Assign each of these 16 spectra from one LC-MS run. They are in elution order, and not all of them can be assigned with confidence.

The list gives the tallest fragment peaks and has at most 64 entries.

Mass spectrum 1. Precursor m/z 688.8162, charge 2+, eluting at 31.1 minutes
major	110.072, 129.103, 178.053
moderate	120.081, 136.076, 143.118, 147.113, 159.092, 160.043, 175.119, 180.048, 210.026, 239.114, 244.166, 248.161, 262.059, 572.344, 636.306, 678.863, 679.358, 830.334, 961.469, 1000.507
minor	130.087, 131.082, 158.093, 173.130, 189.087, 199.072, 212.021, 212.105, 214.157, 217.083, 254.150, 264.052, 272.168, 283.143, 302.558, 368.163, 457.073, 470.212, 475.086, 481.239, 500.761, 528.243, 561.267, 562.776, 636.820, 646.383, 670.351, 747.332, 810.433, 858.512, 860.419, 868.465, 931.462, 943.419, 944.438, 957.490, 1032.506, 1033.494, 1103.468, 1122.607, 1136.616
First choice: DTQTALE[+57.0215]EEQR
Confidence in the match: 35%
Peak annotations: 158.09: y1-NH3, 175.12: y1, 189.09: a2, 199.07: b2-H2O, 217.08: b2, 561.27: y4, 747.33: y5, 860.42: y6, 931.46: y7, 1032.51: y8

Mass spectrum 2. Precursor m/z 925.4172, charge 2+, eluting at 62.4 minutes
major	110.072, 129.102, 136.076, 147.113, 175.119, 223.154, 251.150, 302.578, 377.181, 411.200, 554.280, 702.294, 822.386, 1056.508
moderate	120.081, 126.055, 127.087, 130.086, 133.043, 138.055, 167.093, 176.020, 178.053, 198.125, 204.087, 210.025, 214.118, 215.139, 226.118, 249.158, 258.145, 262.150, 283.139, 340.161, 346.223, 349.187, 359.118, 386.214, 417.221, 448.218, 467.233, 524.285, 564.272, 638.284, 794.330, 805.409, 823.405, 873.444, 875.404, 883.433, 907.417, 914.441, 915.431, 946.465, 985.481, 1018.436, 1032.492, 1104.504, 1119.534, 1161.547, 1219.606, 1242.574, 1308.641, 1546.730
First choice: [+43.0058]-GLYAC[+57.0215]GEAASSSVHGANR
Confidence in the match: 85%
Peak annotations: 110.07: imm(H), 133.04: imm(C(cam)), 136.08: imm(Y), 175.12: y1, 214.12: b2, 349.19: a3, 377.18: b3, 411.20: internal SSVH, 417.22: y4, 448.22: b4, 554.28: y5, 875.40: y17^2+, 914.44: y9, 985.48: y10, 1056.51: y11, 1242.57: y13

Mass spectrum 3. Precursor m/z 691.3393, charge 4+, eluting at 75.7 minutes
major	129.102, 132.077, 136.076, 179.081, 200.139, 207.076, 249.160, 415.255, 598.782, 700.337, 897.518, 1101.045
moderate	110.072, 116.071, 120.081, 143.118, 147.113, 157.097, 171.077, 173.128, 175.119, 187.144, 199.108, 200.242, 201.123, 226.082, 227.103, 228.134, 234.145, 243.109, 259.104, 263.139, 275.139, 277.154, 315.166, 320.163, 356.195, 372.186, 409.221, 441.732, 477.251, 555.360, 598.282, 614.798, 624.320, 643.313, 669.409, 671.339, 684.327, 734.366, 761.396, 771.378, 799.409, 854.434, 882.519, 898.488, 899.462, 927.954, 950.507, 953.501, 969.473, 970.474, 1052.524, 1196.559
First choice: [+43.0058]-YINQPSYYKDHVEIAHNYHLSK
Confidence in the match: 35%
Peak annotations: 110.07: imm(H), 129.10: y1-H2O, 136.08: imm(Y), 147.11: y1, 179.08: a1, 207.08: b1, 234.15: y2, 320.16: b2, 356.20: internal INQ, 734.37: y18^3+, 761.40: y6, 969.47: y8, 970.47: y8 isotope, 1052.52: y17^2+, 1101.05: y18^2+

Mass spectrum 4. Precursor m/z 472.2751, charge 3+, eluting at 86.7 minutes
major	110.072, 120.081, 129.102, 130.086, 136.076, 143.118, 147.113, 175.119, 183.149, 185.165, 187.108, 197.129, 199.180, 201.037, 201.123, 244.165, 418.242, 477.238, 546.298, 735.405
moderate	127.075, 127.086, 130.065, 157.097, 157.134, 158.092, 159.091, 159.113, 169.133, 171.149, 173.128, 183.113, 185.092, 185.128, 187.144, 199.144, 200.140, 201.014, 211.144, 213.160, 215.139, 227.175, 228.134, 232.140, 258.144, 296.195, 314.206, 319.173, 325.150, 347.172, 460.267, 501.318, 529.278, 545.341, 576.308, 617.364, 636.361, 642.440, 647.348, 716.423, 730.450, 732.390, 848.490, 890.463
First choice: ISLIPSASVQVSGR with an M+1 precursor
Confidence in the match: 99%
Peak annotations: 158.09: y1-NH3, 173.13: a2, 175.12: y1, 183.11: b2-H2O, 201.12: b2, 232.14: y2, 296.20: b3-H2O, 314.21: b3, 319.17: y3, 418.24: y4, 529.28: y5-NH3, 546.30: y5, 732.39: y7, 890.46: y9

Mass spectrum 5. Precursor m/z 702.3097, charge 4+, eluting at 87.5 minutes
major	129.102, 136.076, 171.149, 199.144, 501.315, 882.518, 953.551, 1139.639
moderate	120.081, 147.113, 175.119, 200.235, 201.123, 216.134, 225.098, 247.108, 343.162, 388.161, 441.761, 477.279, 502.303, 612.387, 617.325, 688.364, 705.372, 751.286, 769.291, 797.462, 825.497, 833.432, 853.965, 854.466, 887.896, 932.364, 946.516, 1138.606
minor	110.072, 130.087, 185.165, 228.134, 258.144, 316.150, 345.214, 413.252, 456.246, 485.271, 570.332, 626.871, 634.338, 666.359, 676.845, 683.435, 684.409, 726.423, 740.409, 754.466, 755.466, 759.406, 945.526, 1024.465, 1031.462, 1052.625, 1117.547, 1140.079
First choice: SHYMSYYVFEDEHSDNIADQNLK with an M+1 precursor
Confidence in the match: 90%
Peak annotations: 110.07: imm(H), 120.08: imm(F), 129.10: y1-H2O, 130.09: y1-NH3, 136.08: imm(Y), 147.11: y1, 225.10: b2, 343.16: internal DNI, 388.16: b3, 485.27: y4-NH3, 502.30: y4, 617.33: y5, 688.36: y6, 751.29: b6-H2O, 769.29: b6, 887.90: y15^2+, 932.36: b7, 1117.55: y10

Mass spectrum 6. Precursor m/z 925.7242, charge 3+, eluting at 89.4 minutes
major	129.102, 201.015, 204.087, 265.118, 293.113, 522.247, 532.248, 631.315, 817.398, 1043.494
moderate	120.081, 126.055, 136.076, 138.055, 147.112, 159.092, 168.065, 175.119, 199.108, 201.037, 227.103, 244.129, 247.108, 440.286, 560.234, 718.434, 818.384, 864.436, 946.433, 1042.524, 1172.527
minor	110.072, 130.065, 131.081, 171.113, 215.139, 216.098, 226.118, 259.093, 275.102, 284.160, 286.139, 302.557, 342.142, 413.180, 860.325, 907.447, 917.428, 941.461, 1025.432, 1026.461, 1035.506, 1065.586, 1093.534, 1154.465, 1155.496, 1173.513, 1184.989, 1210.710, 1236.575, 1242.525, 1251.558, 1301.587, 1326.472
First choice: EYIGDMYKGDDGEEEPEWVNNER with an M+1 precursor
Confidence in the match: 90%
Peak annotations: 136.08: imm(Y), 159.09: imm(W), 171.11: internal IG, 175.12: y1, 199.11: internal EP-CO, 227.10: internal EP, 259.09: internal EE, 265.12: a2, 275.10: b2-H2O, 286.14: internal IGD, 293.11: b2, 413.18: internal PEW, 522.25: y8^2+, 532.25: y4, 560.23: b5-H2O, 631.32: y5, 817.40: y6, 946.43: y7, 1026.46: y8-NH3, 1043.49: y8, 1154.47: b10-H2O, 1155.50: y9-NH3, 1172.53: y9, 1184.99: y20^2+, 1301.59: y10

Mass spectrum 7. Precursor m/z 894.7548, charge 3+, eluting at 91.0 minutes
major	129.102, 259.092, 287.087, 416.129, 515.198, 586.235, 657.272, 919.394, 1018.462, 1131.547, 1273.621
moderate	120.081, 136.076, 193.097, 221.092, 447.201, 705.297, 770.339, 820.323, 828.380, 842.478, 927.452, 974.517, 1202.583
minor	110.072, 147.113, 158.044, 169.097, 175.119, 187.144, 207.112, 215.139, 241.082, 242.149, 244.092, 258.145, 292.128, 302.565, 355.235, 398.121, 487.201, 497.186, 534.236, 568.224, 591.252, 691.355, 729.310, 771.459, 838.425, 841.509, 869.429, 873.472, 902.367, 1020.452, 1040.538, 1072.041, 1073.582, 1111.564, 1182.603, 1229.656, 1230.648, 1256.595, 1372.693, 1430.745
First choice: GYASC[+57.0215]PYHSDINDKVTEELQNLK with an M+1 precursor
Confidence in the match: 90%
Peak annotations: 110.07: imm(H), 129.10: y1-H2O, 136.08: imm(Y), 147.11: y1, 193.10: a2, 221.09: b2, 292.13: b3, 873.47: y7, 974.52: y8, 1072.04: y18^2+, 1073.58: y9, 1430.75: y12

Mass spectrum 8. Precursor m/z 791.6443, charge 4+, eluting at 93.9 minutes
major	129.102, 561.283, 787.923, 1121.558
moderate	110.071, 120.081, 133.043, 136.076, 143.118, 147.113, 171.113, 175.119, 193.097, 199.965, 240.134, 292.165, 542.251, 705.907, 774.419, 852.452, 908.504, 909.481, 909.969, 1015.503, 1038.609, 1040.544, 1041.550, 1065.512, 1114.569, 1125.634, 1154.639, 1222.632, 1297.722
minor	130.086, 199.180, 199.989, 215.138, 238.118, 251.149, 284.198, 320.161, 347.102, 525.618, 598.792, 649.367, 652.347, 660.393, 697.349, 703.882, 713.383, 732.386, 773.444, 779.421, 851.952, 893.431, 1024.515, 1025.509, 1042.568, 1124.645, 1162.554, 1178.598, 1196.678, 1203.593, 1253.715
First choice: GFGFGHTPTLVC[+57.0215]ADGAPAAIQADIRPNSGHK with an M+1 precursor
Confidence in the match: 90%
Peak annotations: 110.07: imm(H), 120.08: imm(F), 129.10: y1-H2O, 130.09: y1-NH3, 133.04: imm(C(cam)), 147.11: y1, 240.13: internal APA, 320.16: y6^2+, 347.10: internal C[+57.0215]AD, 525.62: y15^3+, 703.88: y13^2+, 779.42: y15-NH3^2+, 787.92: y15^2+, 851.95: y17^2+, 852.45: y17^2+ isotope, 908.50: y8, 1015.50: b10, 1114.57: b11, 1222.63: y11

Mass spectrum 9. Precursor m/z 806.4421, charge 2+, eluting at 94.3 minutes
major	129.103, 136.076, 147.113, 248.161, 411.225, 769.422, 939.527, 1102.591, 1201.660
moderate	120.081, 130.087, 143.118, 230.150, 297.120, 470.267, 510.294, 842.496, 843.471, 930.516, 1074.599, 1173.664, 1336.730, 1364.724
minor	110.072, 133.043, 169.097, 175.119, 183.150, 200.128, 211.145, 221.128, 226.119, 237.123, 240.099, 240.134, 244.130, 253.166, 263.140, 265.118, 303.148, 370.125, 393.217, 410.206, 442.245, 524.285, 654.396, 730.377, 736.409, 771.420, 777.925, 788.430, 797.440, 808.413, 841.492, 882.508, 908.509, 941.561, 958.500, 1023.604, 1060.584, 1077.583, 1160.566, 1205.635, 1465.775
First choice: IRD[+57.0215]VIDLGYVYTK
Confidence in the match: 60%
Next best: [+57.0215]-IRDVIDLGYVYTK, 10%
These differ only in where the modification sits.
Peak annotations (best match): 129.10: y1-H2O, 130.09: y1-NH3, 136.08: imm(Y), 147.11: y1, 230.15: y2-H2O, 237.12: internal YT-CO, 248.16: y2, 253.17: b2-NH3, 263.14: internal YV, 265.12: internal YT, 393.22: y3-H2O, 411.23: y3, 442.25: b3, 470.27: b8^2+, 510.29: y4, 524.29: b4-NH3, 654.40: b5, 730.38: y6, 769.42: b6, 797.44: precursor-H2O^2+, 843.47: y7, 882.51: b7, 939.53: b8, 958.50: y8, 1074.60: a9, 1102.59: b9, 1173.66: a10, 1201.66: b10, 1336.73: a11, 1364.72: b11, 1465.78: b12

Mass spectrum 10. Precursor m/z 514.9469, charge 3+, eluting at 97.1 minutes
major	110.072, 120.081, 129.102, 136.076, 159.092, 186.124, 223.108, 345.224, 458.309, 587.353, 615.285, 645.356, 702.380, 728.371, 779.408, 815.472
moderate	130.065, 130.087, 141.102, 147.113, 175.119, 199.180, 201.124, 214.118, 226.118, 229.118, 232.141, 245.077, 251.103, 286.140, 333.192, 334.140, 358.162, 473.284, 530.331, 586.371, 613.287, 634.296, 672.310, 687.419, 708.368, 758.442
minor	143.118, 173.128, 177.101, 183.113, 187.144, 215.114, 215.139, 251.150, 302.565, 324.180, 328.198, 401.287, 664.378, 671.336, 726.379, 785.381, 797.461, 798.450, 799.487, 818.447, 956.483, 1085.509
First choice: unassigned

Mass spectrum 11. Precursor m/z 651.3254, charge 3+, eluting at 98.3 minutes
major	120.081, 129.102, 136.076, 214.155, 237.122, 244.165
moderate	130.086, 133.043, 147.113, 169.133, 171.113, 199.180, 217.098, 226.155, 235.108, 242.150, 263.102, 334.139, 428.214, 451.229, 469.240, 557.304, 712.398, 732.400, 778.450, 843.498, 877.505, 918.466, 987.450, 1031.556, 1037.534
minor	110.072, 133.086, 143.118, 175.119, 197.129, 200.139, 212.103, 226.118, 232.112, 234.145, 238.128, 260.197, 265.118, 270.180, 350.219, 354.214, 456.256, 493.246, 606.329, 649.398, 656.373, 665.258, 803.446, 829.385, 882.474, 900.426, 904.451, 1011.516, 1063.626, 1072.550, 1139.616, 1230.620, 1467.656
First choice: [+57.0215]-ALADFFSASC[+57.0215]LPGAKDPK
Confidence in the match: 40%
Peak annotations: 120.08: imm(F), 129.10: y1-H2O, 130.09: y1-NH3, 133.04: imm(C(cam)), 147.11: y1, 214.16: a2, 226.12: internal PGA, 226.16: y2-H2O, 242.15: b2, 244.17: y2, 334.14: internal ADF, 354.21: internal PGAK, 428.21: b4, 469.24: internal PGAKD, 712.40: y7, 1072.55: y10, 1230.62: y12

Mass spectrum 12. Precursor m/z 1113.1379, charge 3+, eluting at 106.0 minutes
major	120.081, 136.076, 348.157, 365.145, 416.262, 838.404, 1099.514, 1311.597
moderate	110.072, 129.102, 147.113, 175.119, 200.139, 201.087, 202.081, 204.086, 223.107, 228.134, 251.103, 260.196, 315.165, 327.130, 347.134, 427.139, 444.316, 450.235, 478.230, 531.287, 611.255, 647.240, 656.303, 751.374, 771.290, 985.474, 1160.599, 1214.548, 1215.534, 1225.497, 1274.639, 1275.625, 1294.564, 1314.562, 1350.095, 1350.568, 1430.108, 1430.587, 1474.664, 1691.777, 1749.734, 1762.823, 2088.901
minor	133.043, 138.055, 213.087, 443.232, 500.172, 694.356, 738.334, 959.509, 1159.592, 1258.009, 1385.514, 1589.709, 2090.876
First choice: YSNLC[+57.0215]ALC[+57.0215]EHPEIC[+57.0215]DYPDNFSGYDGALR with an M+1 precursor
Confidence in the match: 99%
Peak annotations: 110.07: imm(H), 120.08: imm(F), 133.04: imm(C(cam)), 136.08: imm(Y), 175.12: y1, 200.14: internal NL-CO, 202.08: internal SN, 213.09: internal PD, 223.11: a2, 228.13: internal NL, 251.10: b2, 315.17: internal SNL, 327.13: internal PDN, 347.13: b3-H2O, 365.15: b3, 416.26: y4, 427.14: internal C[+57.0215]EH, 450.24: a4, 478.23: b4, 531.29: y5, 656.30: y12^2+, 694.36: y6, 751.37: y7, 838.40: y8, 985.47: y9, 1099.51: y10, 1214.55: y11, 1258.01: y21^2+, 1294.56: y12-NH3, 1311.60: y12, 1314.56: y22^2+, 1350.10: y23^2+, 1430.11: y24^2+, 1474.66: y13, 1589.71: y14, 1749.73: y15, 2088.90: y18

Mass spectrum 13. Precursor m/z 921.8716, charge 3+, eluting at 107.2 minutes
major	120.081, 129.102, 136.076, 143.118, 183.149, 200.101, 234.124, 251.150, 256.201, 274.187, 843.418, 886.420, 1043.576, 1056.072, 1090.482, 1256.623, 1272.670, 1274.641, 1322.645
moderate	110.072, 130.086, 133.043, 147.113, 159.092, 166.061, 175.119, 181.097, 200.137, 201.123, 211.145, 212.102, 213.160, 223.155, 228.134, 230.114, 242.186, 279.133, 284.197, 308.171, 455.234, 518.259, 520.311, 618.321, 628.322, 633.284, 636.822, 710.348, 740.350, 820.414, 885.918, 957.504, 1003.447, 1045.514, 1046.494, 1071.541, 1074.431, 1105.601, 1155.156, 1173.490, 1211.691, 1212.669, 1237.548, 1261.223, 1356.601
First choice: KLVLVVPDRPEISLDLSGDLSQLKK with an M+1 precursor
Confidence in the match: 65%
Peak annotations: 129.10: y1-H2O, 130.09: y1-NH3, 147.11: y1, 242.19: b2, 1056.07: y19^2+, 1105.60: y20^2+, 1155.16: y21^2+, 1211.69: y22^2+, 1261.22: y23^2+

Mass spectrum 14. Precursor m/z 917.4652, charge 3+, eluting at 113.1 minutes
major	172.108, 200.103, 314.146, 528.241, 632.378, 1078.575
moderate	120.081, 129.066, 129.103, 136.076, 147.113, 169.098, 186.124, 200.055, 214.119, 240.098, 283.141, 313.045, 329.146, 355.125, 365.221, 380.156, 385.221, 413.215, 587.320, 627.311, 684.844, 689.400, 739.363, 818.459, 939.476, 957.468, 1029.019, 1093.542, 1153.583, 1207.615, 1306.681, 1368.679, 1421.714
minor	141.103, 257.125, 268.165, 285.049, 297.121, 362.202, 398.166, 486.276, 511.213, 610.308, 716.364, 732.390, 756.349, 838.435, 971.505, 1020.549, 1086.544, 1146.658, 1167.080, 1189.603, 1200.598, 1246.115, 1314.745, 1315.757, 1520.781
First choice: VYGPGIEPSGPVVGAPANFTVETFSAGK with an M+2 precursor
Confidence in the match: 90%
Peak annotations: 120.08: imm(F), 129.10: y1-H2O, 136.08: imm(Y), 147.11: y1, 186.12: y2-H2O, 268.17: internal PGI, 283.14: internal PAN, 362.20: y4, 587.32: b6, 610.31: y6, 627.31: y12-H2O^2+, 684.84: y13^2+, 716.36: b7, 739.36: y7, 838.44: y8, 939.48: y9, 957.47: b10, 1086.54: y10, 1153.58: b12, 1200.60: y11, 1368.68: y13, 1421.71: y14-H2O

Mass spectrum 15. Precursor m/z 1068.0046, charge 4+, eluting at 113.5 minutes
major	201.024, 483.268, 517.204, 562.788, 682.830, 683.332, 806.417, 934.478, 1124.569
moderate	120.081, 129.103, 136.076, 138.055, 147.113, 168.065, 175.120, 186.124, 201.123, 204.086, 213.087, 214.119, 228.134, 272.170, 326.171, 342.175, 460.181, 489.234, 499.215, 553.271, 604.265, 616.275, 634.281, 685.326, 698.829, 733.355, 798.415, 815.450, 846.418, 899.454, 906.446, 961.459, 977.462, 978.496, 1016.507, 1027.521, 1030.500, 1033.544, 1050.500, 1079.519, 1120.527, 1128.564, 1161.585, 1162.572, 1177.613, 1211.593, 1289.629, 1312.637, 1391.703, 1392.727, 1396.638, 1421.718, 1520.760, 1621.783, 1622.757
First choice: NVQYEVIDIAEPENEGLKDFM[+15.9949]QTNC[+57.0215]TSPGATISDPNPR with an M+3 precursor
Confidence in the match: 55%
Next best: NVQYEVIDIAEP[+15.9949]ENEGLKDFMQTNC[+57.0215]TSPGATISDPNPR with an M+3 precursor, 30%
These differ only in where the modification sits.
Peak annotations (best match): 120.08: imm(F), 136.08: imm(Y), 175.12: y1, 186.12: a2, 214.12: b2, 272.17: y2, 342.18: b3, 483.27: y4, 562.79: y11^2+, 616.28: b5-H2O, 634.28: b5, 685.33: y6, 733.36: b6, 798.42: y7, 899.45: y8, 961.46: b8, 1027.52: y10, 1124.57: y11, 1128.56: b10-NH3, 1211.59: y12, 1312.64: y13

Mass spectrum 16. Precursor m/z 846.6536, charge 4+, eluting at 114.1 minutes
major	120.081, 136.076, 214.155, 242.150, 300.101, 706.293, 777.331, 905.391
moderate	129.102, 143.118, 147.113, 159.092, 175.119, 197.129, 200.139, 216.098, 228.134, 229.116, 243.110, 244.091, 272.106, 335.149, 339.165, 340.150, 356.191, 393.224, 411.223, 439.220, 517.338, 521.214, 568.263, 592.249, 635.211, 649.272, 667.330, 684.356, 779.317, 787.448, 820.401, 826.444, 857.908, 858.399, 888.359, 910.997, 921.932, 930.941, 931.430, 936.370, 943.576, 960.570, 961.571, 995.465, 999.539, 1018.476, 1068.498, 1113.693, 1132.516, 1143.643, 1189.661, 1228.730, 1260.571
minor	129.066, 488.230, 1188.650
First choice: QIDVEVIGARDEEYDQFLQNLQAGGAGEC[+57.0215]R with an M+3 precursor
Confidence in the match: 90%
Peak annotations: 120.08: imm(F), 129.07: internal GA, 136.08: imm(Y), 175.12: y1, 200.14: internal NL-CO, 214.16: a2, 216.10: internal DQ-CO, 228.13: internal NL, 229.12: internal ID, 242.15: b2, 243.11: internal QN, 244.09: internal DQ, 335.15: y2, 339.17: b3-H2O, 340.15: b3-NH3, 356.19: internal LQN, 439.22: b4-NH3, 521.21: y4, 568.26: b5-NH3, 592.25: y5, 649.27: y6, 667.33: b6-NH3, 684.36: b6, 706.29: y7, 777.33: y8, 858.40: b15-NH3^2+, 888.36: y9-NH3, 905.39: y9, 921.93: b16-H2O^2+, 930.94: b16^2+, 995.47: b17-H2O^2+, 1018.48: y10, 1132.52: y11, 1260.57: y12

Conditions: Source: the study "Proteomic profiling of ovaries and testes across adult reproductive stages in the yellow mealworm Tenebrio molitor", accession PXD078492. Taxonomy: Tenebrio molitor. Gonad proteins digested to peptides; EASY-nLC 1200 with C18 trap and 15 cm analytical column, 120-min gradient, Q Exactive HF, data-dependent acquisition. Conditions of this sample: material: ovary; time: 1 days post-eclosion. Cleaved with trypsin. The instrument was Q Exactive HF, and the fragmentation method was HCD.